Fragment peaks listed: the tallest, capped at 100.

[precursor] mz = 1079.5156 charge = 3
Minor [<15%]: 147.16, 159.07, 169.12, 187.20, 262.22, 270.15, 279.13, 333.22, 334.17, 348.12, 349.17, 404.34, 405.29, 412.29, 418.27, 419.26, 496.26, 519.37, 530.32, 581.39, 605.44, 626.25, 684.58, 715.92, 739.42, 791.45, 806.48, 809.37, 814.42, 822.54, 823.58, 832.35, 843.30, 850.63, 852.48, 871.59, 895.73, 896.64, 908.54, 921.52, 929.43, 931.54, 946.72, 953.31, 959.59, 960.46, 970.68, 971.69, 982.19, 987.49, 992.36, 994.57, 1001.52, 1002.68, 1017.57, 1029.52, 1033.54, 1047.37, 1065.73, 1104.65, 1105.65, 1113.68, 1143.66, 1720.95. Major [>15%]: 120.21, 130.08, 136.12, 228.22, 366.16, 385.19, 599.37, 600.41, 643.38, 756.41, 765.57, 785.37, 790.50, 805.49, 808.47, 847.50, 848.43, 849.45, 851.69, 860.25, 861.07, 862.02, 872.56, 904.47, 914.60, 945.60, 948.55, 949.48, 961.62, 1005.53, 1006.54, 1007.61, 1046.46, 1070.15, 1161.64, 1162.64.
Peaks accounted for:
262.22  y2
418.27  y4
519.37  y5
790.50  y8
847.50  y9
948.55  y10
1005.53  y11
1104.65  y12
1161.64  y13
599.37  b6
785.37  b7
914.60  b8
1029.52  b9
872.56  b16 2+
931.54  y10-NH3
1143.66  y13-H2O
1001.52  a9
581.39  y13 2+ or b6-H2O
120.21  immonium F
159.07  immonium W
600.41  b6 isotope
949.48  y10 isotope
1006.54  y11 isotope
1105.65  y12 isotope
1162.64  y13 isotope
Best candidate: TTGPEIWEDTDGQ[Deamidated]VDVFIAGVGTGGTLTGVSR
Confidence: 0.30
Could also be: TTGPEIWEDTDGQVDVFIAGVGTGGTLTGVSR as its M+1 isotope, 0.05
Precursor neutral mass: 3235.525 Da

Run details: Proteins were subjected to digestion with trypsin. For these measurements the instrument was Orbitrap Fusion and fragmentation was done by HCD. The fragment scans are low resolution (about ±0.5 m/z).